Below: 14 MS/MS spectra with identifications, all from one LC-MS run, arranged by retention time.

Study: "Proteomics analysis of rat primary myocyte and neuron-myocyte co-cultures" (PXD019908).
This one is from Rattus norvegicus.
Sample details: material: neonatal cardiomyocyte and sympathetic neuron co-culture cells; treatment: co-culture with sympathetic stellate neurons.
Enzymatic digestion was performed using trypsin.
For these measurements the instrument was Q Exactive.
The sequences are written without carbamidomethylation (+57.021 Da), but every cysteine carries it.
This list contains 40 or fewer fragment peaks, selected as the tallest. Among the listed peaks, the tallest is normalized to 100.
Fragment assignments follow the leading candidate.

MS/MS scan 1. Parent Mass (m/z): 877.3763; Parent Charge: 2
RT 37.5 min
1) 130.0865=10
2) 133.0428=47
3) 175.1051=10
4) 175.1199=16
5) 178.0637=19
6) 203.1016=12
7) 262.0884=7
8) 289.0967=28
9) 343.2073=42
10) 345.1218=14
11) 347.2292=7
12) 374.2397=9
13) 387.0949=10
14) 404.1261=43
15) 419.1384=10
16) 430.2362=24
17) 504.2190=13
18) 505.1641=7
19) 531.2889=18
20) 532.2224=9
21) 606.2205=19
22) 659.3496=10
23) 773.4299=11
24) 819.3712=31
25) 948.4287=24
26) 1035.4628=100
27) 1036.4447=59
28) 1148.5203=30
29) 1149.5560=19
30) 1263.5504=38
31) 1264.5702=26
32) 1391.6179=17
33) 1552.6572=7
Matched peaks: 175.1199 = y1 +R; 343.2073 = y3 +PA; 430.2362 = y4 +S; 531.2889 = y5 +T; 659.3496 = y6 +Q; 819.3712 = y7 +C; 948.4287 = y8 +E; 1035.4628 = y9 +S; 1148.5203 = y10 +I; 1263.5504 = y11 +D; 1391.6179 = y12 +Q; 203.1016 = b2 +TT; 606.2205 = b5 +CQD; 345.1218 = b3-H2O; 175.1051 = a2; 289.0967 = internal CQ; 133.0428 = imm C(cam)
Potential peptides:
1. TTCQDISECQTSPAR: secure, 99%
Calculated monoisotopic mass: 1752.7407 Da
Protein's organism: Rattus norvegicus

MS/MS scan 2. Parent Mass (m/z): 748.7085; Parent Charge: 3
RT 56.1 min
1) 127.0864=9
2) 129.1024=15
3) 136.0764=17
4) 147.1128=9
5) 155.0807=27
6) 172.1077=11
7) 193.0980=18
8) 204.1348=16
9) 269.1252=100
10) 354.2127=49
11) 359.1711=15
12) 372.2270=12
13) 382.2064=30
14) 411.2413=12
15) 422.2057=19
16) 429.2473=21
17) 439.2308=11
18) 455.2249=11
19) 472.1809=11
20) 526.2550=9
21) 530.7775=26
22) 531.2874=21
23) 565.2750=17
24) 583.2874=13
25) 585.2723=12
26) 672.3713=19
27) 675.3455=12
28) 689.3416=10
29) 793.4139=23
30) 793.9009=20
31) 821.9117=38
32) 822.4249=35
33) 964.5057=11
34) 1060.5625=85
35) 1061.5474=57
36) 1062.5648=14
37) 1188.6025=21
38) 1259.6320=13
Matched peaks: 147.1128 = y1 +K; 204.1348 = y2 +G; 372.2270 = y4 +PA; 429.2473 = y5 +G; 672.3713 = y8 +GSV; 1060.5625 = y12; 530.7775 = y12^2; 1188.6025 = y14 +GA; 1259.6320 = y15 +A; 793.4139 = y19^2; 821.9117 = y20^2 +G; 675.3455 = y24^3; 129.1024 = y1-H2O; 354.2127 = y4-H2O; 472.1809 = b5-NH3; 585.2723 = b6-NH3; 193.0980 = a2; 269.1252 = internal PGN; 382.2064 = internal PGNI; 439.2308 = internal PGNIG; 455.2249 = internal PTGAAG; 136.0764 = imm Y
Potential peptides:
1. GYPGNIGPTGAAGAPGPHGSVGPAGK: probable, 90%
Calculated monoisotopic mass: 2243.1083 Da
Protein's organism: Rattus norvegicus

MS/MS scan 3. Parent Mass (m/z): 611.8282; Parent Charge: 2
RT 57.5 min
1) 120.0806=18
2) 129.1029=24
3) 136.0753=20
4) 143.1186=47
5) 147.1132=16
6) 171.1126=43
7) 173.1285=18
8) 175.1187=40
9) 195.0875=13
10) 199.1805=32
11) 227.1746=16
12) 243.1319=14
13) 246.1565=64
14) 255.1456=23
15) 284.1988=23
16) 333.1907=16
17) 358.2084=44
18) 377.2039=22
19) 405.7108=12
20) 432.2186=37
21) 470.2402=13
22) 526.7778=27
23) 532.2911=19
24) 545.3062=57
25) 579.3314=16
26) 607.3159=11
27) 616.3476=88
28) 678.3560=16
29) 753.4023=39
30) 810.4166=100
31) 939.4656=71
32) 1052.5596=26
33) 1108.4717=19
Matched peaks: 175.1187 = y1 +R; 246.1565 = y2 +A; 432.2186 = y4 +GE; 545.3062 = y5 +L; 616.3476 = y6 +A; 753.4023 = y7 +H; 377.2039 = y7^2; 810.4166 = y8 +G; 405.7108 = y8^2; 939.4656 = y9 +E; 470.2402 = y9^2; 1052.5596 = y10 +L; 526.7778 = y10^2; 171.1126 = b2 +GL; 284.1988 = b3 +L; 607.3159 = b6 +EGH; 678.3560 = b7 +A; 143.1186 = a2; 195.0875 = internal GH; 199.1805 = internal LL-CO; 227.1746 = internal LL; 243.1319 = internal LE
Potential peptides:
1. GLLEGHALGEAR: secure, 99%
Calculated monoisotopic mass: 1221.6466 Da

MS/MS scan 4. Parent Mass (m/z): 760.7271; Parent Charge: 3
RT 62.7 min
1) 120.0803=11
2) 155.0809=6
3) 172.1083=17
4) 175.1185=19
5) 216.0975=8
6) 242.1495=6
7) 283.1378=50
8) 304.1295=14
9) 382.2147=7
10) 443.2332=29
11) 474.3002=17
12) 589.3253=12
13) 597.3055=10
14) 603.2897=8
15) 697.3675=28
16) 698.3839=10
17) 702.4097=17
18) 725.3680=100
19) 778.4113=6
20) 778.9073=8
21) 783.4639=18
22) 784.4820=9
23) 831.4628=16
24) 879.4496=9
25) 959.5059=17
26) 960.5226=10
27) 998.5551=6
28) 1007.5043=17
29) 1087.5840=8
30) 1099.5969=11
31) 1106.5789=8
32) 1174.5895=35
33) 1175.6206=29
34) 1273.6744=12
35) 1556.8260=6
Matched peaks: 175.1185 = y1 +R; 474.3002 = y4 +TVV; 589.3253 = y5 +D; 702.4097 = y6 +L; 831.4628 = y7 +E; 959.5059 = y8 +Q; 1087.5840 = y9 +Q; 1174.5895 = y10 +S; 1273.6744 = y11 +V; 778.4113 = y14^2 +PGQ; 443.2332 = b5; 597.3055 = b7 +PG; 725.3680 = b8 +Q; 879.4496 = b10 +PG; 1007.5043 = b11 +Q; 1106.5789 = b12 +V; 697.3675 = a8; 155.0809 = internal PG; 216.0975 = internal SQ; 283.1378 = internal PGQ; 778.9073 = y14^2 iso1
Potential peptides:
1. RGAGTPGQPGQVSQQELDTVVR: secure, 99%
Calculated monoisotopic mass: 2279.1618 Da
Protein's organism: Rattus norvegicus

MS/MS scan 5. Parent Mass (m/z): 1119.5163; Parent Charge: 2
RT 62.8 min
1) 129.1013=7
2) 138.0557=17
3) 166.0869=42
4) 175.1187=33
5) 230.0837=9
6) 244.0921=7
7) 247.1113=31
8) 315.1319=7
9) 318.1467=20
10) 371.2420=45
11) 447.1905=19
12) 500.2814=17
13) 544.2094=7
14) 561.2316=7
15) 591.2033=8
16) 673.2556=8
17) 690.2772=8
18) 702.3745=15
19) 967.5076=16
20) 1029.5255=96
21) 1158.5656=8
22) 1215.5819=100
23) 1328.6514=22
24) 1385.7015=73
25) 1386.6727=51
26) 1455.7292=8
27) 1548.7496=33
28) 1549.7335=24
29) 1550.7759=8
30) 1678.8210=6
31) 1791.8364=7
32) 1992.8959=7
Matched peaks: 175.1187 = y1 +R; 371.2420 = y3 +PV; 500.2814 = y4 +E; 702.3745 = y6 +TT; 1029.5255 = y9 +PTE; 1158.5656 = y10 +E; 1215.5819 = y11 +G; 1328.6514 = y12 +I; 1385.7015 = y13 +G; 1548.7496 = y14 +Y; 1791.8364 = y16 +NE; 247.1113 = b2 +VM[Oxidation]; 318.1467 = b3 +A; 447.1905 = b4 +E; 561.2316 = b5 +N; 690.2772 = b6 +E; 544.2094 = b5-NH3; 673.2556 = b6-NH3; 244.0921 = internal EN; 315.1319 = internal AEN
Potential peptides:
1. VM[Oxidation]AENEYGIGEPTETTEPVR: secure, 99%
Calculated monoisotopic mass: 2237.0158 Da
Protein's organism: Rattus norvegicus

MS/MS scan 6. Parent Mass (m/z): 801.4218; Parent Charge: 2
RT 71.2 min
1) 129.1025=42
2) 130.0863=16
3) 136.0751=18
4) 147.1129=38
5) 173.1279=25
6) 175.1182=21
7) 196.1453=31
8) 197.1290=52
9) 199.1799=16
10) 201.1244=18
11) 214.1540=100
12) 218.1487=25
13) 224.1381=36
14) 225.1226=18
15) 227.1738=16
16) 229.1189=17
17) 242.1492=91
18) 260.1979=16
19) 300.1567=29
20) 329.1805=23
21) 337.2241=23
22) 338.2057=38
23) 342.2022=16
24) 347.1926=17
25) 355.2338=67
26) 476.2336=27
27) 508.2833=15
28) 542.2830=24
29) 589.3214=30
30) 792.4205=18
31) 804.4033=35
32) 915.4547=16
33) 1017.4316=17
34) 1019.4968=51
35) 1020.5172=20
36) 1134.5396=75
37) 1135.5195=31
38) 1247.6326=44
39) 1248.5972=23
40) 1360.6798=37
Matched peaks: 147.1129 = y1 +K; 218.1487 = y2 +A; 347.1926 = y3 +E; 476.2336 = y4 +E; 589.3214 = y5 +L; 804.4033 = y7 +SQ; 1019.4968 = y9 +SQ; 1134.5396 = y10 +D; 1247.6326 = y11 +L; 1360.6798 = y12 +L; 242.1492 = b2 +QL; 355.2338 = b3 +L; 129.1025 = y1-H2O; 130.0863 = y1-NH3; 201.1244 = y2-NH3; 329.1805 = y3-H2O; 915.4547 = y8-NH3; 224.1381 = b2-H2O; 225.1226 = b2-NH3; 337.2241 = b3-H2O; 338.2057 = b3-NH3; 214.1540 = a2; 792.4205 = p-H2O^2; 199.1799 = internal LL-CO; 227.1738 = internal LL; 229.1189 = internal LD; 342.2022 = internal LLD
Potential peptides:
1. QLLLDSQSQLEEAK: secure, 99%
Calculated monoisotopic mass: 1600.8308 Da
Protein's organism: Rattus norvegicus

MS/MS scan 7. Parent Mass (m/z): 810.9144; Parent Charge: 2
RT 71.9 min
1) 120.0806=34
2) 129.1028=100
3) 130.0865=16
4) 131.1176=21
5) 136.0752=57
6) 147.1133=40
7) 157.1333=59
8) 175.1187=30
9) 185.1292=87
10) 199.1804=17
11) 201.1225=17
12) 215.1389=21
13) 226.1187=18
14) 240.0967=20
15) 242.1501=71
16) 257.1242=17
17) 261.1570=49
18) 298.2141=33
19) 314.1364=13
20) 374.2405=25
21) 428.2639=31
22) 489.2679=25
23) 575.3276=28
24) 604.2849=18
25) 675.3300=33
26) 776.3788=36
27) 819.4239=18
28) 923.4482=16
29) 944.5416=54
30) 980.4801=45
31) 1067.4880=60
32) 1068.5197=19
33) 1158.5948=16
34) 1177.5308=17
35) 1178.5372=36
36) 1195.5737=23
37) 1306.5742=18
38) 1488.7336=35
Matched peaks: 147.1133 = y1 +K; 261.1570 = y2 +N; 374.2405 = y3 +I; 489.2679 = y4 +D; 604.2849 = y5 +D; 675.3300 = y6 +A; 776.3788 = y7 +T; 923.4482 = y8 +F; 980.4801 = y9 +G; 1067.4880 = y10 +S; 1195.5737 = y11 +Q; 185.1292 = b2 +AL; 298.2141 = b3 +L; 129.1028 = y1-H2O; 130.0865 = y1-NH3; 1178.5372 = y11-NH3; 1306.5742 = y12-NH3; 157.1333 = a2; 242.1501 = internal LQ; 257.1242 = internal QQ; 120.0806 = imm F
Potential peptides:
1. ALLQQSGFTADDINK: secure, 99%
Calculated monoisotopic mass: 1619.8155 Da
Protein's organism: Rattus norvegicus

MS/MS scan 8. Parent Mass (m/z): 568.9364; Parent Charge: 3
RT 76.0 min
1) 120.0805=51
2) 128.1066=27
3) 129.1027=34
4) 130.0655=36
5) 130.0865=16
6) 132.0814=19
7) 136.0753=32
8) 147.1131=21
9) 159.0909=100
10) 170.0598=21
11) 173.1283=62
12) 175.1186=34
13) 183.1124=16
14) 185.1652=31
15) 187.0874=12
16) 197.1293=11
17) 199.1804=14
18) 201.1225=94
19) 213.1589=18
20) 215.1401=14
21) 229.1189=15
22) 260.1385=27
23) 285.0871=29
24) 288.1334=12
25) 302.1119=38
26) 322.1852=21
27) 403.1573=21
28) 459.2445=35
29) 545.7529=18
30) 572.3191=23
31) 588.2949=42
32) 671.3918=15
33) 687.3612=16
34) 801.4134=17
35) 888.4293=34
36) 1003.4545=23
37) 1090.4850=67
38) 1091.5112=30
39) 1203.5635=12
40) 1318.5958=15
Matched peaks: 175.1186 = y1 +R; 322.1852 = y2 +F; 459.2445 = y3 +H; 687.3612 = y5 +VE; 888.4293 = y7 +SN; 1003.4545 = y8 +D; 1090.4850 = y9 +S; 545.7529 = y9^2; 1203.5635 = y10 +I; 1318.5958 = y11 +D; 201.1225 = b2 +VT; 183.1124 = b2-H2O; 173.1283 = a2; 229.1189 = internal DI; 260.1385 = internal TW-CO; 288.1334 = internal TW; 302.1119 = internal WD; 403.1573 = internal TWD; 120.0805 = imm F; 159.0909 = imm W
Potential peptides:
1. VTWDISDSNVEHFR: secure, 99%
Calculated monoisotopic mass: 1703.7903 Da
Protein's organism: Rattus norvegicus

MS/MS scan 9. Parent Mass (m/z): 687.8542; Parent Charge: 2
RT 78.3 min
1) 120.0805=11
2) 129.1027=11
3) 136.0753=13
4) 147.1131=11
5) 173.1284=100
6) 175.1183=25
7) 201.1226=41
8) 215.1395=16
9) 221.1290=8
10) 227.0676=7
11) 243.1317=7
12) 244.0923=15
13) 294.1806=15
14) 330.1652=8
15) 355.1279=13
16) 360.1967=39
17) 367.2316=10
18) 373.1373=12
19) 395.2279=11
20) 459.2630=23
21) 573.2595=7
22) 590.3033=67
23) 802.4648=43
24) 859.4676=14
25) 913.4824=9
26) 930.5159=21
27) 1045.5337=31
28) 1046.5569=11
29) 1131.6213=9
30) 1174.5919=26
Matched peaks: 175.1183 = y1 +R; 360.1967 = y3 +GQ; 459.2630 = y4 +V; 590.3033 = y5 +M; 802.4648 = y7 +LV; 930.5159 = y8 +Q; 1045.5337 = y9 +D; 1174.5919 = y10 +E; 201.1226 = b2 +SL; 330.1652 = b3 +E; 573.2595 = b5 +DQ; 913.4824 = y8-NH3; 173.1284 = a2; 215.1395 = internal LE-CO; 243.1317 = internal LE; 244.0923 = internal DQ
Potential peptides:
1. SLEDQLVMVGQR: secure, 99%
Calculated monoisotopic mass: 1373.6973 Da
Protein's organism: Rattus norvegicus

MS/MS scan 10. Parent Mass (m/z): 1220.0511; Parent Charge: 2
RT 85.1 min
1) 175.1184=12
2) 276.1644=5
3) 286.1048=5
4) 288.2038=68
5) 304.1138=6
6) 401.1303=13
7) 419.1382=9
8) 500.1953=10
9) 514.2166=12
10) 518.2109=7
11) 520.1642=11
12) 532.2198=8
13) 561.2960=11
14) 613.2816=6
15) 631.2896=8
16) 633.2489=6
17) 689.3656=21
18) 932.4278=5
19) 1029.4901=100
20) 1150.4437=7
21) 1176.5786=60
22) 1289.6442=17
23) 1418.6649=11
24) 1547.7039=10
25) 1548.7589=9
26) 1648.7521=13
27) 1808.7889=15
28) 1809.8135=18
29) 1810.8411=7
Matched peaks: 175.1184 = y1 +R; 288.2038 = y2 +L; 561.2960 = y5 +GTD; 689.3656 = y7 +GA; 932.4278 = y9 +NE; 1029.4901 = y10 +P; 1176.5786 = y11 +F; 1289.6442 = y12 +I; 1418.6649 = y13 +E; 1547.7039 = y14 +E; 1648.7521 = y15 +T; 1808.7889 = y16 +C; 518.2109 = b5; 631.2896 = b6 +L; 1150.4437 = b10; 500.1953 = b5-H2O; 613.2816 = b6-H2O; 304.1138 = internal SDT; 419.1382 = internal DSDT; 520.1642 = internal CTEE
Potential peptides:
1. VDSDTLCTEEIFPNEGAGTDLR: secure, 99%
Calculated monoisotopic mass: 2438.0907 Da
Protein's organism: Rattus norvegicus

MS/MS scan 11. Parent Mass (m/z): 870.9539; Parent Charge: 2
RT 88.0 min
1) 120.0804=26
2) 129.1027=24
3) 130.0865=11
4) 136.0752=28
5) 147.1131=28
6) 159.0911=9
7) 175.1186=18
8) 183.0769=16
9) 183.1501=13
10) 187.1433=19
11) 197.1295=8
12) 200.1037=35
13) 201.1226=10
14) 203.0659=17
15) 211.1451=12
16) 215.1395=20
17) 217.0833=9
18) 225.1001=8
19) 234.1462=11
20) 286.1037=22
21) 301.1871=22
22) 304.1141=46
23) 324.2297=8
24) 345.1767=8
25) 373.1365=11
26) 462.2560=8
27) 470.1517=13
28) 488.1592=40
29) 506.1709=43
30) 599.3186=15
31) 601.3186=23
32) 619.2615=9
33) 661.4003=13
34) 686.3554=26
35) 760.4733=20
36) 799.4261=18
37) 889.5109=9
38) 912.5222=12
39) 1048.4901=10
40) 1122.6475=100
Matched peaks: 147.1131 = y1 +K; 234.1462 = y2 +S; 462.2560 = y4 +VE; 599.3186 = y5 +H; 686.3554 = y6 +S; 799.4261 = y7 +L; 912.5222 = y8 +L; 1122.6475 = y10 +PL; 203.0659 = b2 +SD; 304.1141 = b3 +T; 506.1709 = b5 +SD; 619.2615 = b6 +I; 129.1027 = y1-H2O; 130.0865 = y1-NH3; 345.1767 = y3-H2O; 286.1037 = b3-H2O; 373.1365 = b4-H2O; 488.1592 = b5-H2O; 183.1501 = internal IP-CO; 201.1226 = internal LS; 211.1451 = internal IP; 217.0833 = internal DT; 225.1001 = internal SH; 324.2297 = internal IPL; 661.4003 = internal PLLLSH
Potential peptides:
1. SDTSDIPLLLSHVESK: secure, 99%
Calculated monoisotopic mass: 1739.8941 Da

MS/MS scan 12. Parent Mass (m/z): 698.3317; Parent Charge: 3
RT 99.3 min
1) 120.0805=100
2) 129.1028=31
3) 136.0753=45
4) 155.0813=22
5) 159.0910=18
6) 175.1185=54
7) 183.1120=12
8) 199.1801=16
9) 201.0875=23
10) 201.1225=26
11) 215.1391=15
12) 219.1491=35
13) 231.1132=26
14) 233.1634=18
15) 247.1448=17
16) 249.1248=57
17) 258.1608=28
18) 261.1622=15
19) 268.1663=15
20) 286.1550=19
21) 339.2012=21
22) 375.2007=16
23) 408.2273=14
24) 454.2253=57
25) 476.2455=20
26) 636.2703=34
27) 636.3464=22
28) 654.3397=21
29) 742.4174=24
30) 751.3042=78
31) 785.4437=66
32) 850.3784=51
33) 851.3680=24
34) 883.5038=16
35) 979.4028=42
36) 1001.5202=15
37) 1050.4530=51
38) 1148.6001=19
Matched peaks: 175.1185 = y1 +R; 375.2007 = y3 +AE; 476.2455 = y4 +T; 636.2703 = y5 +C; 751.3042 = y6 +D; 850.3784 = y7 +V; 979.4028 = y8 +E; 1050.4530 = y9 +A; 286.1550 = y2-H2O; 249.1248 = a2; 155.0813 = internal PG; 183.1120 = internal VT-H2O; 201.0875 = internal AE; 201.1225 = internal VT; 215.1391 = internal TI; 268.1663 = internal PGL; 339.2012 = internal PGLA; 120.0805 = imm F
Potential peptides:
1. EFPGLADVTIAEVDCTAER: probable, 90%
Calculated monoisotopic mass: 2091.9783 Da
Protein's organism: Rattus norvegicus

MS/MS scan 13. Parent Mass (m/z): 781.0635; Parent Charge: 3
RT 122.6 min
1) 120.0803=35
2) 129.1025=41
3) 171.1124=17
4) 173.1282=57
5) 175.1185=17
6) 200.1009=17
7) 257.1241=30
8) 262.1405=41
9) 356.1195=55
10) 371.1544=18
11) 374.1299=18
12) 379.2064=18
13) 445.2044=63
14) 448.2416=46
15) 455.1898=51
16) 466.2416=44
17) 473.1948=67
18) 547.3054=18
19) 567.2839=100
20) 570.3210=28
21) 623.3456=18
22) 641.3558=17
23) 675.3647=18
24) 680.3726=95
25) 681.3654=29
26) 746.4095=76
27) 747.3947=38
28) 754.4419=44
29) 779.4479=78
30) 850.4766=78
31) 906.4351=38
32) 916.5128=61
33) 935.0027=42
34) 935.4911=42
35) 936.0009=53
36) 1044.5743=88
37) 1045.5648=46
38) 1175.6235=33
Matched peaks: 175.1185 = y1 +R; 379.2064 = y3 +FG; 466.2416 = y4 +S; 567.2839 = y5 +T; 680.3726 = y6 +L; 779.4479 = y7 +V; 850.4766 = y8 +A; 935.0027 = y20^2; 374.1299 = b5; 473.1948 = b6 +V; 356.1195 = b5-H2O; 455.1898 = b6-H2O; 445.2044 = a6; 171.1124 = internal AV; 200.1009 = internal GAA; 120.0803 = imm F
Potential peptides:
1. DGGSGVPPAGPGAASEALAVLTSFGR: probable, 90%
Calculated monoisotopic mass: 2340.1710 Da
Protein's organism: Rattus norvegicus

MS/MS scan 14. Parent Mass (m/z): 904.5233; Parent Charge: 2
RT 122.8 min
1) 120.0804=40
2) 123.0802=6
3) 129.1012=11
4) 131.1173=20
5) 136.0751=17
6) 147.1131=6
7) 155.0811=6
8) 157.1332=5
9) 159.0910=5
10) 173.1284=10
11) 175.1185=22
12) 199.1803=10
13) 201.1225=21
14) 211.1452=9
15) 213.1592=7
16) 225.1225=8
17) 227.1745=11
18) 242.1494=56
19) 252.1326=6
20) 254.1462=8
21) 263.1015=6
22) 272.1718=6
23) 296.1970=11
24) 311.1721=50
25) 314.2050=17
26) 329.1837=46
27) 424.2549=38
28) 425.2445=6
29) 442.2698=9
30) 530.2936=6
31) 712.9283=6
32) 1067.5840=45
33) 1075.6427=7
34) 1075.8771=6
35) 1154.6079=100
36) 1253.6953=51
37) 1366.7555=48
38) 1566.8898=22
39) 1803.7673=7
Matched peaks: 175.1185 = y1 +R; 1067.5840 = y9; 1154.6079 = y10 +S; 1253.6953 = y11 +V; 1366.7555 = y12 +L; 1566.8898 = y14 +SI; 242.1494 = b2 +LQ; 329.1837 = b3 +S; 442.2698 = b4 +I; 225.1225 = b2-NH3; 311.1721 = b3-H2O; 424.2549 = b4-H2O; 425.2445 = b4-NH3; 173.1284 = internal SI-CO; 199.1803 = internal IL-CO; 201.1225 = internal SI; 211.1452 = internal PL; 213.1592 = internal LV; 227.1745 = internal IL; 296.1970 = internal SIL-H2O; 314.2050 = internal SIL; 120.0804 = imm F; 136.0751 = imm Y
Potential peptides:
1. LQSILVSPLSFYTALR: probable, 90%
Calculated monoisotopic mass: 1807.0244 Da